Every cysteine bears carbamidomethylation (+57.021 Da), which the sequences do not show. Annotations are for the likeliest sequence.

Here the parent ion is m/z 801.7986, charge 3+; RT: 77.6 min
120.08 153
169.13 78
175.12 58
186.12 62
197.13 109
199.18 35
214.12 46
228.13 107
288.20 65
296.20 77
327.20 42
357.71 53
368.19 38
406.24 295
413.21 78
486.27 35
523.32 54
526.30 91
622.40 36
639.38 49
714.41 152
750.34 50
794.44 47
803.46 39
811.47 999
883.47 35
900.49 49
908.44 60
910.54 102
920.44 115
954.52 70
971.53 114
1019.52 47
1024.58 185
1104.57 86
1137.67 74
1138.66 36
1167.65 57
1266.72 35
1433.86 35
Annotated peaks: 175.12 = y1; 288.20 = y2; 714.41 = y6; 357.71 = y6^2; 811.47 = y7; 406.24 = y7^2; 910.54 = y8; 1024.58 = y9; 1137.67 = y10; 214.12 = b3; 413.21 = b5; 526.30 = b6; 639.38 = b7; 900.49 = b9; 971.53 = b10; 1167.65 = b12; 1266.72 = b13; 794.44 = y7-NH3; 883.47 = b9-NH3; 186.12 = a3; 169.13 = PV-CO internal; 197.13 = PV internal; 228.13 = VQ internal; 296.20 = PVV internal; 327.20 = VLN internal; 523.32 = PVVLN internal; 622.40 = PVVLNV internal; 120.08 = imm F
ID: GGVQAILNFAPVVLNVPPTVELR (99%)
Modified residues: none
Elemental formula: C111H183N29O30
Monoisotopic mass: 2402.3686 Da
Intensity explained: 84%
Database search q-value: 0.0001
Observed mass: 2402.374 Da

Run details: Sample origin: Dehalobacter restrictus. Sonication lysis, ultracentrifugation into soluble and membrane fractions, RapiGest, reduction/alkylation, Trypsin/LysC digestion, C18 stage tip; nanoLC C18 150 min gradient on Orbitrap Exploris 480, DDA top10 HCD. The digest was prepared with trypsin. Spectra were acquired by HCD fragmentation; the instrument was Orbitrap Exploris 480.